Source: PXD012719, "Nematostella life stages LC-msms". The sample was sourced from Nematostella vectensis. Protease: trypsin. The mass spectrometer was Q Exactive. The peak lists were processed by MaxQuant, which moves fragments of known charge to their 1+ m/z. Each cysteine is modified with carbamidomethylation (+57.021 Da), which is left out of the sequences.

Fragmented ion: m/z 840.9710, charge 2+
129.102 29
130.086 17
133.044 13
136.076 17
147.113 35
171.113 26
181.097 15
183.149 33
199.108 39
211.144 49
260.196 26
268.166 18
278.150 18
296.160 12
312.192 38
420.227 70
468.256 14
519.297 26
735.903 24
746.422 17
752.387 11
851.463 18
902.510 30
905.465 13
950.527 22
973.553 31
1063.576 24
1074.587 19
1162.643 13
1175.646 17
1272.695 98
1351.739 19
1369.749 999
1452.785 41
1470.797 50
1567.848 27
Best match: IPTPPTTAGVQVVCLK - 0.99
Modifications: only the fixed ones
Formula: C75H129N19O22S
Monoisotopic mass: 1679.9280 Da
Error: -0.3 ppm
Explained intensity: 94%
From protein: MHD domain-containing protein (NEMVEDRAFT_v1g102934, A7S370)
Residues: 318-333
Taxon: Nematostella vectensis
Ion assignments: 129.102 (y1-H2O), 130.086 (y1-NH3), 133.044 (imm(C(cam))), 147.113 (y1), 171.113 (int PT-CO), 181.097 (int PT-H2O), 183.149 (a2), 199.108 (int PT), 211.144 (b2), 260.196 (y2), 278.150 (int PTP-H2O), 296.160 (int PTP), 312.192 (b3), 420.227 (y3), 519.297 (y4), 735.903 (y14 2+), 746.422 (y6), 902.510 (y8), 973.553 (y9), 1063.576 (b11), 1074.587 (y10), 1162.643 (b12), 1175.646 (y11), 1272.695 (y12), 1351.739 (y13-H2O), 1369.749 (y13), 1452.785 (y14-H2O), 1470.797 (y14), 1567.848 (y15)